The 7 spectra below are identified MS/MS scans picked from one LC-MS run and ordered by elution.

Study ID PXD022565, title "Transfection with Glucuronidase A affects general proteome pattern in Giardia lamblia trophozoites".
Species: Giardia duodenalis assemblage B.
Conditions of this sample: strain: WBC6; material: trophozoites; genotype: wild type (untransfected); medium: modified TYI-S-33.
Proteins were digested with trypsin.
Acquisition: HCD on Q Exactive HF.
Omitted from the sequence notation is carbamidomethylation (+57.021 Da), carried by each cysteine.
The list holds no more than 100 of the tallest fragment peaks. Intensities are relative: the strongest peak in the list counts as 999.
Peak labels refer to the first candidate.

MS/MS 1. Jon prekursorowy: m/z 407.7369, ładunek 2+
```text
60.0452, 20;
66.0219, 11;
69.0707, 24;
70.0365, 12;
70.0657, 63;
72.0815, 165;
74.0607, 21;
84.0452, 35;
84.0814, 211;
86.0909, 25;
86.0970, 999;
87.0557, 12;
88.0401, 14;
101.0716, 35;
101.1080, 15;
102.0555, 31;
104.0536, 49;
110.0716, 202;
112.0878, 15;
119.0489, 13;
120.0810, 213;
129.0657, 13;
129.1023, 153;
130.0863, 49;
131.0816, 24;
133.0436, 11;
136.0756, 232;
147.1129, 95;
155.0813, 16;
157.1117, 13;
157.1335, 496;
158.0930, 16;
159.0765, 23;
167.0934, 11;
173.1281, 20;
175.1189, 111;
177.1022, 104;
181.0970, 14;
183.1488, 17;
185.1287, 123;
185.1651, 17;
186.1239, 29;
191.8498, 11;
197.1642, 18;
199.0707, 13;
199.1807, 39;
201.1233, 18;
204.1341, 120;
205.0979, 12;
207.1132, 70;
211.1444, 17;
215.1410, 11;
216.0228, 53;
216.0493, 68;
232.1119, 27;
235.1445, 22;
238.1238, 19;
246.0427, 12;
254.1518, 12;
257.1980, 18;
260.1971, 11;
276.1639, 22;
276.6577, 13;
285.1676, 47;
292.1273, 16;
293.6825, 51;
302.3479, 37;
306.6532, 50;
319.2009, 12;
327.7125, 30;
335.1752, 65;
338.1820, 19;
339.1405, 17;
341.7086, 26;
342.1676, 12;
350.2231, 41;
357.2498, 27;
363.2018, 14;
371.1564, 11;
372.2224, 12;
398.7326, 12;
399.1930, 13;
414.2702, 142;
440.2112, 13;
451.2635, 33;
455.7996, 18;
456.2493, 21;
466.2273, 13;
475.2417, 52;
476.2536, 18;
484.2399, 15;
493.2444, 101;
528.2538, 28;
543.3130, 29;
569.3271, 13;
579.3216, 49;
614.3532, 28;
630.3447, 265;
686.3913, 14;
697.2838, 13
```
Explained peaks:
- y1, 147.1129
- y2, 260.1971
- y3, 357.2498
- y4, 414.2702
- y5, 543.3130
- y6, 630.3447
- y7^2, 372.2224
- b2, 185.1287
- y1-H2O, 129.1023
- y1-NH3, 130.0863
- b3-H2O, 254.1518
- b5-H2O, 440.2112
- a2, 157.1335
- precursor-H2O^2, 398.7326
- int. GP, 155.0813
- int. LS-CO, 173.1281
- int. PL-CO, 183.1488
- int. LS, 201.1233
- int. PL, 211.1444
- int. SEGP, 371.1564
- imm. S, 60.0452
- imm. P, 70.0657
- imm. E-H2O, 84.0452
- imm. K-NH3, 84.0814
- imm. L/I, 86.0970
- imm. K, 101.1080
- imm. E, 102.0555
Possible peptides:
* ALSEGPLK | high, 99%
Matched intensity: 51%; Bonds covered: 7 of 7; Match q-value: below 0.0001; Source protein: Phosphatidylinositol transfer protein alpha isoform/ lipid-binding srpbcc domain protein (QR46_0768, A0A132NYS2); Protein's organism: Giardia duodenalis; Neutral mass: 813.459 Da

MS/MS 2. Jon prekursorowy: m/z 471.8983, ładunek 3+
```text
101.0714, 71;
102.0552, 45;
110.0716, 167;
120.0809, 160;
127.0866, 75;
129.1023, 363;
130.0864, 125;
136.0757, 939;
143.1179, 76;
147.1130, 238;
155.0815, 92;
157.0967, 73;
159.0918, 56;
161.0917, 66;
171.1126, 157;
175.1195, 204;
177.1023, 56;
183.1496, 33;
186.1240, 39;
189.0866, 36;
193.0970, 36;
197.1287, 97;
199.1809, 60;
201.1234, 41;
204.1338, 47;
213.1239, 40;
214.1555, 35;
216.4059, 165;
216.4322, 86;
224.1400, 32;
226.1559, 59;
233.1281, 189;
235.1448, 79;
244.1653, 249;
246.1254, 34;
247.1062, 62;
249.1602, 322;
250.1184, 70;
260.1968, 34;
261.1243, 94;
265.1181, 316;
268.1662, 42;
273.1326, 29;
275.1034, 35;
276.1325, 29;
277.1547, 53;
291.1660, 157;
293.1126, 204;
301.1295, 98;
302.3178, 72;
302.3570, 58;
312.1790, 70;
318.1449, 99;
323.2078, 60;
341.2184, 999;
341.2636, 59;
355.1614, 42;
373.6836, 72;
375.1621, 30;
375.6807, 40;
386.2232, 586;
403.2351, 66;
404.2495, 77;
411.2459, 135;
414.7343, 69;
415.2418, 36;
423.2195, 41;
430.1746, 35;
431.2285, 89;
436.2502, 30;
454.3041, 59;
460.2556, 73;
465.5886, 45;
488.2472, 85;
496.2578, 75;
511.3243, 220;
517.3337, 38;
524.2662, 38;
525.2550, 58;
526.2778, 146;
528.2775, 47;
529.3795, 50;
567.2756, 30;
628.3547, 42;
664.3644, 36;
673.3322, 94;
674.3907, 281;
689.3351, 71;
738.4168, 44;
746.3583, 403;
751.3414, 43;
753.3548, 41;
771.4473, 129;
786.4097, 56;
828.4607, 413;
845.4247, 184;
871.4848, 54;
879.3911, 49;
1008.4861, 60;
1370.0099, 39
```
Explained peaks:
- y1, 175.1195
- y2, 312.1790
- y3, 411.2459
- y4, 526.2778
- y5, 689.3351
- y6, 746.3583
- y6^2, 373.6836
- y7, 845.4247
- y7^2, 423.2195
- y8, 1008.4861
- b2, 277.1547
- a2, 249.1602
- imm. E, 102.0552
- imm. H, 110.0716
- imm. Y, 136.0757
Possible peptides:
* LYEYVGYDVHR | high, 99%
Matched intensity: 25%; Bonds covered: 9 of 10; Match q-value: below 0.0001; Source protein: arginine--tRNA ligase (QR46_1560, A0A132NWJ0); Protein's organism: Giardia duodenalis; Neutral mass: 1412.673 Da
Likely also present: IGPYGLPPK, charge 2, m/z 471.28; its peaks: y1 147.1130, b2 171.1126, y2 244.1653, b3 268.1662, y3 341.2184, b4 431.2285, y4 454.3041, b5 488.2472, y5 511.3243, y6 674.3907, y8 828.4607

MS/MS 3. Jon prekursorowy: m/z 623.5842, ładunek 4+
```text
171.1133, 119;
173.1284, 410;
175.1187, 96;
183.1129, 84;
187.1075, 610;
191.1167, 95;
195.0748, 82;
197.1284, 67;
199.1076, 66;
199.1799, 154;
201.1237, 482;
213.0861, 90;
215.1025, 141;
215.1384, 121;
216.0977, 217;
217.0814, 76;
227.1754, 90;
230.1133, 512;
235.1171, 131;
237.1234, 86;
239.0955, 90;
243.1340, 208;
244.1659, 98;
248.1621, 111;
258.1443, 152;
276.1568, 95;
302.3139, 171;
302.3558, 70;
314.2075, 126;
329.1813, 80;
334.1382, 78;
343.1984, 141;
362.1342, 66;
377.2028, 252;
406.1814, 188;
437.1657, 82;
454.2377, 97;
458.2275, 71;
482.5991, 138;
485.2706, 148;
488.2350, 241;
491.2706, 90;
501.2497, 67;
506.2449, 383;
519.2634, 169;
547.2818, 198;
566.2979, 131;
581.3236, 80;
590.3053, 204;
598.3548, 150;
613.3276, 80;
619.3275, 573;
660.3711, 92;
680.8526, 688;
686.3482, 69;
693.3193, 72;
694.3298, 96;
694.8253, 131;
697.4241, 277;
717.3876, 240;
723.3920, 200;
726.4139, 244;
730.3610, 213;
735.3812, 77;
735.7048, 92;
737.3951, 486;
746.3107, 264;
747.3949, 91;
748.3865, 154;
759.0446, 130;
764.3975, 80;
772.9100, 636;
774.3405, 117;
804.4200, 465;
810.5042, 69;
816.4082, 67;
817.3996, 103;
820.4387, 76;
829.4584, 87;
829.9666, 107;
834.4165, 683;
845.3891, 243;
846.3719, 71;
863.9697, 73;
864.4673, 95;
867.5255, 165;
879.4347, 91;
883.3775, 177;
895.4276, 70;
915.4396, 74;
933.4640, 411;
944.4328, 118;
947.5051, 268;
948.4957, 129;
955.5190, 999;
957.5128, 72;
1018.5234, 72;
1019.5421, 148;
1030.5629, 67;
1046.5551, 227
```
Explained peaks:
- y2, 276.1568
- y3, 377.2028
- y4, 506.2449
- y5, 619.3275
- y6, 747.3949
- y7, 834.4165
- y8, 947.5051
- b2, 230.1133
- b3, 343.1984
- b8, 955.5190
- b12^2, 680.8526
- b12^3, 454.2377
- b13^2, 737.3951
- b14^2, 772.9100
- b15^2, 829.4584
- y2-H2O, 258.1443
- y4-H2O, 488.2350
- y6-NH3, 730.3610
- y7-H2O, 816.4082
- y7-NH3, 817.3996
- b2-NH3, 213.0861
- b14-NH3^2, 764.3975
- b15-H2O^2, 820.4387
- b16-H2O^2, 863.9697
- b16-NH3^2, 864.4673
- int. ISQ, 329.1813
- int. PHGN, 406.1814
- int. SQIE, 458.2275
- int. PHGNI, 519.2634
- int. PHGNIA, 590.3053
- b15^2 isotope, 829.9666
Possible peptides:
* TQLLLDRDPHGNIAISQIETEK | high, 99%
Matched intensity: 44%; Bonds covered: 12 of 21; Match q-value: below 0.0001; Source protein: Pyrophosphate--fructose 6-phosphate 1-phosphotransferase (QR46_3734, A0A132NQE0); Protein's organism: Giardia duodenalis; Neutral mass: 2490.308 Da

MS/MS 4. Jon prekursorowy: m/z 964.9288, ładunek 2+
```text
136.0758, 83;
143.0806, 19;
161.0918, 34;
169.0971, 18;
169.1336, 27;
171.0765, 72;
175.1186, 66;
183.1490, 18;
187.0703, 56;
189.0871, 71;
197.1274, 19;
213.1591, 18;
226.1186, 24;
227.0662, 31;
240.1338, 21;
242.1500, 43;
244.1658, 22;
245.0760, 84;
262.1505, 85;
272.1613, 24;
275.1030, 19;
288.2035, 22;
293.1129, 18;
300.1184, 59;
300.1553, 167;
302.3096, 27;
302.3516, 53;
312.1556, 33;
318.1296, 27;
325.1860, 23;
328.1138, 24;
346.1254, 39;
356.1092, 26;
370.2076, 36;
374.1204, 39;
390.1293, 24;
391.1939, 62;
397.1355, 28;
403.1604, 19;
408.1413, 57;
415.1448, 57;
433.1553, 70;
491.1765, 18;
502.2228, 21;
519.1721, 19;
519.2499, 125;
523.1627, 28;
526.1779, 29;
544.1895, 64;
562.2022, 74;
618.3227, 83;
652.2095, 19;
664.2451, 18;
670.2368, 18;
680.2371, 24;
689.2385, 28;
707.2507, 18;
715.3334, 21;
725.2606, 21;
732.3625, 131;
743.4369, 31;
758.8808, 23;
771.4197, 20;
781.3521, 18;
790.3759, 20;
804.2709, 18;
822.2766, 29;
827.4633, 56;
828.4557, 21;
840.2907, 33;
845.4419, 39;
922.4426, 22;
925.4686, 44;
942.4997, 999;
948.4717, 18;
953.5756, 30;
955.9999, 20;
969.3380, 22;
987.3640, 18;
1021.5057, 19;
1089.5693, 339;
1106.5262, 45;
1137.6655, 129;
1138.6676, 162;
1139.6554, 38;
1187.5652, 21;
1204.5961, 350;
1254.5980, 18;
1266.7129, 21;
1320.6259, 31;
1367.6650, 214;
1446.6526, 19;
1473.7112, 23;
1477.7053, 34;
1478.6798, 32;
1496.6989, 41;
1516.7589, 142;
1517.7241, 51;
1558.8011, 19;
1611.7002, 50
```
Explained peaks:
- y1, 175.1186
- y2, 262.1505
- y3, 391.1939
- y4, 519.2499
- y5, 618.3227
- y6, 732.3625
- y7, 845.4419
- y8, 942.4997
- y9, 1089.5693
- y10, 1204.5961
- y11, 1367.6650
- y12, 1496.6989
- b2, 189.0871
- b3, 318.1296
- b4, 433.1553
- b5, 562.2022
- b6, 725.2606
- b7, 840.2907
- b8, 987.3640
- y4-NH3, 502.2228
- y6-NH3, 715.3334
- y8-NH3, 925.4686
- y10-NH3, 1187.5652
- y12-H2O, 1478.6798
- b2-H2O, 171.0765
- b3-H2O, 300.1184
- b4-H2O, 415.1448
- b5-H2O, 544.1895
- b6-H2O, 707.2507
- b7-H2O, 822.2766
- b8-H2O, 969.3380
- a2, 161.0918
- int. ED-H2O, 227.0662
- int. ED, 245.0760
- int. EY-H2O, 275.1030
- int. EY, 293.1129
- int. PIN, 325.1860
- int. TED-H2O, 328.1138
- int. TED, 346.1254
- int. EDE-H2O, 356.1092
- int. EDE, 374.1204
- int. DEY-H2O, 390.1293
- int. DEY, 408.1413
- imm. Y, 136.0758
Possible peptides:
* STEDEYDFPINVQESR | high, 99%
Matched intensity: 66%; Bonds covered: 14 of 15; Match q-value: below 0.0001; Neutral mass: 1927.843 Da

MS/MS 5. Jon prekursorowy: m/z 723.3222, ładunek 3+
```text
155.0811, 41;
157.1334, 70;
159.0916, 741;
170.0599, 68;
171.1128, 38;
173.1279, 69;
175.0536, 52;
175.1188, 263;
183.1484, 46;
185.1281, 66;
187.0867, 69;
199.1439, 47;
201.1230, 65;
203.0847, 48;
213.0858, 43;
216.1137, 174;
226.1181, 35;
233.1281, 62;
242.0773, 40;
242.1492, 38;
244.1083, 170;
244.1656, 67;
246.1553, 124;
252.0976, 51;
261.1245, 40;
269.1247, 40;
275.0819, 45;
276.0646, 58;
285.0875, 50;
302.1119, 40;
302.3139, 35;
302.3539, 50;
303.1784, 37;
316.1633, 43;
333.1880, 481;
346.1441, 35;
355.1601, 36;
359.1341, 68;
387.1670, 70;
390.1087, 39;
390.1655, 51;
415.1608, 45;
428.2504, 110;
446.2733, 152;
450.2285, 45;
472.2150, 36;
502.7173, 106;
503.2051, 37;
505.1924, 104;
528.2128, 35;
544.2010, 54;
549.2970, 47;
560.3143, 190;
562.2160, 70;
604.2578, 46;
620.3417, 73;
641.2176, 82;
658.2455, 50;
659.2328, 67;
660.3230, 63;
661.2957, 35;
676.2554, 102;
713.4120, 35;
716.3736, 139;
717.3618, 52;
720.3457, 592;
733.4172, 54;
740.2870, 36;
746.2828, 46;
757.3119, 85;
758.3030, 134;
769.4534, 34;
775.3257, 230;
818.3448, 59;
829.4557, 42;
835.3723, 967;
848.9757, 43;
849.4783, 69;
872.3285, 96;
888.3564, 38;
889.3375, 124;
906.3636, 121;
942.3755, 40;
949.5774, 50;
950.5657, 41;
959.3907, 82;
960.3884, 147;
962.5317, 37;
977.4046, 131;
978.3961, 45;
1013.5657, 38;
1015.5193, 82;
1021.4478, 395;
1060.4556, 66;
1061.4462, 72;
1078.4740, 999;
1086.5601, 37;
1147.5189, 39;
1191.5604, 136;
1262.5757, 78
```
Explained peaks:
- y1, 175.1188
- y2, 246.1553
- y3, 333.1880
- y4, 446.2733
- y5, 560.3143
- y6, 720.3457
- y7, 835.3723
- y8, 1021.4478
- y9, 1078.4740
- y10, 1191.5604
- b3, 269.1247
- b6, 676.2554
- b7, 775.3257
- b8, 906.3636
- b9, 977.4046
- b11, 1147.5189
- y3-NH3, 316.1633
- y7-NH3, 818.3448
- y8-NH3^2, 502.7173
- y9-H2O, 1060.4556
- y9-NH3, 1061.4462
- b3-NH3, 252.0976
- b4-NH3, 415.1608
- b5-NH3, 544.2010
- b6-H2O, 658.2455
- b6-NH3, 659.2328
- b7-H2O, 757.3119
- b7-NH3, 758.3030
- b8-H2O, 888.3564
- b8-NH3, 889.3375
- b9-H2O, 959.3907
- int. GP, 155.0811
- int. AL-CO, 157.1334
- int. LG, 171.1128
- int. IS-CO, 173.1279
- int. AL, 185.1281
- int. IS, 201.1230
- int. MA, 203.0847
- int. GW-CO, 216.1137
- int. PY-CO, 233.1281
- int. ALG, 242.1492
- int. GW, 244.1083
- int. PY, 261.1245
- int. CN, 275.0819
- int. DC, 276.0646
- int. WD, 302.1119
- int. DVM, 346.1441
- int. GWD, 359.1341
- int. DCN, 390.1087
- int. PYE, 390.1655
- int. PYED, 505.1924
- int. PYEDV, 604.2578
- imm. W, 159.0916
Possible peptides:
* NGPYEDVMALGWDCNISAR | high, 99%
Matched intensity: 76%; Bonds covered: 14 of 18; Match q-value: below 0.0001; Neutral mass: 2166.945 Da

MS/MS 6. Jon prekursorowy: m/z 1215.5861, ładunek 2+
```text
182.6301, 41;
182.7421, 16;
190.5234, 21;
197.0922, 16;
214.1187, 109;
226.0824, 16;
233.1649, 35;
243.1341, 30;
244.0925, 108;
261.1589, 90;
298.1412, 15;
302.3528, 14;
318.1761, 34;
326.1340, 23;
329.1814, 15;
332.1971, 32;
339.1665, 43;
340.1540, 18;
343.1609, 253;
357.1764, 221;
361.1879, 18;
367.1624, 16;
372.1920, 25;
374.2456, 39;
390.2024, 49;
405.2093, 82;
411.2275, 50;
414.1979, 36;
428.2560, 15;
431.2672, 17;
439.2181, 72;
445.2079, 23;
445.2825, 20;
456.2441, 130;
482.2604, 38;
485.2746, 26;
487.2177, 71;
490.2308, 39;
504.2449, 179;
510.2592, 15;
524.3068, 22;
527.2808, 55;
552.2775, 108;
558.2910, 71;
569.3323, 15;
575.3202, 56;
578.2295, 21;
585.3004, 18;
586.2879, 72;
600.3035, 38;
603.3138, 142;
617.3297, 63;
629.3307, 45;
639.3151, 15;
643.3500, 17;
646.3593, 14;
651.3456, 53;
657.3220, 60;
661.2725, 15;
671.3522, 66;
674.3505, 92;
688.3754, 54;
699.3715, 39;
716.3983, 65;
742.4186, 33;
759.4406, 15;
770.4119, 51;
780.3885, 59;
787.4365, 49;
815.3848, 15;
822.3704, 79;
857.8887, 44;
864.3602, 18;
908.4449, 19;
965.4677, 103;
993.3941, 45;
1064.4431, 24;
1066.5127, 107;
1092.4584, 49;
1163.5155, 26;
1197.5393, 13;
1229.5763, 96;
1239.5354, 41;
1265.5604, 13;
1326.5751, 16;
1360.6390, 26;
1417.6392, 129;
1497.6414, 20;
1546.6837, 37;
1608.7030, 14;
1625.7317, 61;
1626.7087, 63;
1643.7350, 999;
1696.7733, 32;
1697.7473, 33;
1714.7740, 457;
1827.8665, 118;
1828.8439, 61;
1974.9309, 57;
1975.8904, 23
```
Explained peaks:
- y2, 261.1589
- y3, 318.1761
- y4, 405.2093
- y5, 552.2775
- y6, 651.3456
- y7, 780.3885
- y8, 908.4449
- y9, 965.4677
- y10, 1066.5127
- y11, 1229.5763
- y13, 1417.6392
- y14, 1546.6837
- y15, 1643.7350
- y15^2, 822.3704
- y16, 1714.7740
- y16^2, 857.8887
- y17, 1827.8665
- y18, 1974.9309
- b2, 214.1187
- b3, 343.1609
- b4, 456.2441
- b5, 603.3138
- b6, 716.3983
- b7, 787.4365
- y15-H2O, 1625.7317
- y15-NH3, 1626.7087
- y16-H2O, 1696.7733
- y16-NH3, 1697.7473
- b2-NH3, 197.0922
- b3-NH3, 326.1340
- b4-NH3, 439.2181
- b5-H2O, 585.3004
- b5-NH3, 586.2879
- b6-NH3, 699.3715
- b7-NH3, 770.4119
- a5, 575.3202
- a7, 759.4406
- int. NE-H2O, 226.0824
- int. EL, 243.1341
- int. NE, 244.0925
- int. APE, 298.1412
- int. FIA, 332.1971
- int. NEL-H2O, 339.1665
- int. NEL, 357.1764
- int. ELF-H2O, 372.1920
- int. LFI, 374.2456
- int. ELF, 390.2024
- int. GQEV, 414.1979
- int. LFIA, 445.2825
- int. NELF, 504.2449
- int. PEGMY, 578.2295
Possible peptides:
* VNELFIAPEGMYTGQEVFSGNK | high, 98%
Matched intensity: 75%; Bonds covered: 18 of 21; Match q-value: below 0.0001; Neutral mass: 2429.158 Da

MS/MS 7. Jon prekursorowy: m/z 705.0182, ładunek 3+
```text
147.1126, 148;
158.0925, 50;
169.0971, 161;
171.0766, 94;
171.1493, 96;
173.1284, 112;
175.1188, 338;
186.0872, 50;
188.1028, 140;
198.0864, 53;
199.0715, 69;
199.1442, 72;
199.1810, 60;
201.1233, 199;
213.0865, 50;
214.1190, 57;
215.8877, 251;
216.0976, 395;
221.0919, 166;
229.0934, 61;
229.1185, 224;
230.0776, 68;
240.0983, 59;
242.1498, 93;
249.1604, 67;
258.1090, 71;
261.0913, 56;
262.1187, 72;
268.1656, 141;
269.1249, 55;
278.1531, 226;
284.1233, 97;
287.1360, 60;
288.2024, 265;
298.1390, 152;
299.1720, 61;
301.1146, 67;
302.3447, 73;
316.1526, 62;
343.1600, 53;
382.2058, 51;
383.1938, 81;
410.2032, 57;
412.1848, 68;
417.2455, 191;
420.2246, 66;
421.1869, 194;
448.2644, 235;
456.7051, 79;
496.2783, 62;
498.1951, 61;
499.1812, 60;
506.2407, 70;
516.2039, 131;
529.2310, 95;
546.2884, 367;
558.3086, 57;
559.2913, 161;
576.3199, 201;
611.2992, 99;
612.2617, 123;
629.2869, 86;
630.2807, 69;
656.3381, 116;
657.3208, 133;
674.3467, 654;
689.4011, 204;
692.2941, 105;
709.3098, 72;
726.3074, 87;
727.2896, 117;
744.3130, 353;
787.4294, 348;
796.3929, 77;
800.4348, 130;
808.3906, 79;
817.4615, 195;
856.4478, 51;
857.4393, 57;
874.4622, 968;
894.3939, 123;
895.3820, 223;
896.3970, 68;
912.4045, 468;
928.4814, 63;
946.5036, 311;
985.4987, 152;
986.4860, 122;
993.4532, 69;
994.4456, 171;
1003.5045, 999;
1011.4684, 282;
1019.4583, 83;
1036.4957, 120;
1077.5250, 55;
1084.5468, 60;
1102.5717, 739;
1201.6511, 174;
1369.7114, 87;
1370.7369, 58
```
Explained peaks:
- y1, 175.1188
- y2, 288.2024
- y3, 417.2455
- y4, 546.2884
- y5, 674.3467
- y6, 787.4294
- y7, 874.4622
- y8, 1003.5045
- y9, 1102.5717
- y10, 1201.6511
- b2, 216.0976
- b3, 287.1360
- b5, 516.2039
- b6, 629.2869
- b7, 744.3130
- b9, 912.4045
- b10, 1011.4684
- y1-NH3, 158.0925
- y5-H2O, 656.3381
- y5-NH3, 657.3208
- y7-H2O, 856.4478
- y7-NH3, 857.4393
- y8-H2O, 985.4987
- y8-NH3, 986.4860
- b2-H2O, 198.0864
- b2-NH3, 199.0715
- b3-H2O, 269.1249
- b5-H2O, 498.1951
- b5-NH3, 499.1812
- b6-NH3, 612.2617
- b7-H2O, 726.3074
- b7-NH3, 727.2896
- b9-H2O, 894.3939
- b9-NH3, 895.3820
- b10-H2O, 993.4532
- b10-NH3, 994.4456
- a2, 188.1028
- int. PA, 169.0971
- int. VV-CO, 171.1493
- int. SL-CO, 173.1284
- int. AN, 186.0872
- int. VV, 199.1442
- int. SL, 201.1233
- int. DP, 213.0865
- int. DI, 229.1185
- int. ND, 230.0776
- int. QE-H2O, 240.0983
- int. LQ, 242.1498
- int. QE, 258.1090
- int. PAV, 268.1656
- int. DPA, 284.1233
- int. VES-H2O, 298.1390
- int. AND, 301.1146
- int. VES, 316.1526
- int. NDI, 343.1600
- int. DPAV, 383.1938
- int. PAVVE, 496.2783
Possible peptides:
* NTANDIDPAVVESLQEELR | high, 99%
Matched intensity: 70%; Bonds covered: 15 of 18; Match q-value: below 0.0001; Source protein: Axoneme-associated protein GASP-180 (QR46_0643, A0A132NZ22); Protein's organism: Giardia duodenalis; Neutral mass: 2112.033 Da
Likely also present: YGVGAFNVNNMEQIQGIMK, charge 3, m/z 705.01; its peaks: y1 147.1126, b2 221.0919, y2 278.1531, y5 576.3199, y6 689.4011, y7 817.4615, y8 946.5036